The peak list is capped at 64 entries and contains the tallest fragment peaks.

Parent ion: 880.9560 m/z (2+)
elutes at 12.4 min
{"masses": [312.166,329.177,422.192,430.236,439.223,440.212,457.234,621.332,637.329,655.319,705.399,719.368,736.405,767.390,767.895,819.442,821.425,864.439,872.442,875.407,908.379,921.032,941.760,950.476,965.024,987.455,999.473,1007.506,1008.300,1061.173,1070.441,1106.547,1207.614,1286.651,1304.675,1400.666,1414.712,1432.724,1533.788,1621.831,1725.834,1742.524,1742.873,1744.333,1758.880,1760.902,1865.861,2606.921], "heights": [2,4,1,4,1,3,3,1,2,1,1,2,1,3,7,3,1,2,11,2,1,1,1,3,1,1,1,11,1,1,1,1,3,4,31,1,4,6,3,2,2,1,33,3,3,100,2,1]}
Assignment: QVTQPTVGMNFKTPRG [almost certain]
Elemental formula: C76H125N23O23S; Theoretical neutral mass: 1759.9039 Da; Precursor mass error: -3.7 ppm; Backbone bonds with an ion: 10 of 15; Observed mass: 1759.897 Da
Peak assignments:
312.166: y3-NH3
329.177: b3
430.236: y4
439.223: b4-H2O
440.212: b4-NH3
457.234: b4
637.329: b6-H2O
705.399: y6
736.405: b7-H2O
767.390: y14^2
819.442: y7
872.442: precursor-NH3^2
950.476: y8
1007.506: y9
1207.614: y11
1286.651: y12-H2O
1304.675: y12
1414.712: b13-H2O
1432.724: b13
1533.788: y14
1760.902: precursor

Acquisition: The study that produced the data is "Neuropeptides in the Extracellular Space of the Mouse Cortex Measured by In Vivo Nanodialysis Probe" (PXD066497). Sample: Mus musculus. Digestion enzyme: none used. Data acquired on timsTOF Pro.